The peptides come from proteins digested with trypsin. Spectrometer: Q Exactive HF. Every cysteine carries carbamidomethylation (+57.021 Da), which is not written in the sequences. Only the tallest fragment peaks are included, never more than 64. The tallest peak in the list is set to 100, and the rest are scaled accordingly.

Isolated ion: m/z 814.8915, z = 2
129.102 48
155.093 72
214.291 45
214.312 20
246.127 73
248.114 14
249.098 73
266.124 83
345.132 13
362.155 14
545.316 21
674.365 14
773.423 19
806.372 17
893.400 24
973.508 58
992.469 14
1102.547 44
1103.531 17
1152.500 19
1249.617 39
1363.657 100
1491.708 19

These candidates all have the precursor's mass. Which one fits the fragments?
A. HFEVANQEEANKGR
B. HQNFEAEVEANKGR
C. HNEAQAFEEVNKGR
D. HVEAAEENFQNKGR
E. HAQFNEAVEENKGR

B, i.e. HQNFEAEVEANKGR. Ion matches (b and y): 3 for A, 9 for B, 1 for C, 1 for D and 1 for E.

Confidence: 99%
Labelled peaks: y5 = 545.316, y6 = 674.365, y7 = 773.423, y9 = 973.508, y10 = 1102.547, y11 = 1249.617, y12 = 1363.657, y13 = 1491.708, b2 = 266.124, b2-H2O = 248.114, b2-NH3 = 249.098, b3-H2O = 362.155, prec-NH3 2+ = 806.372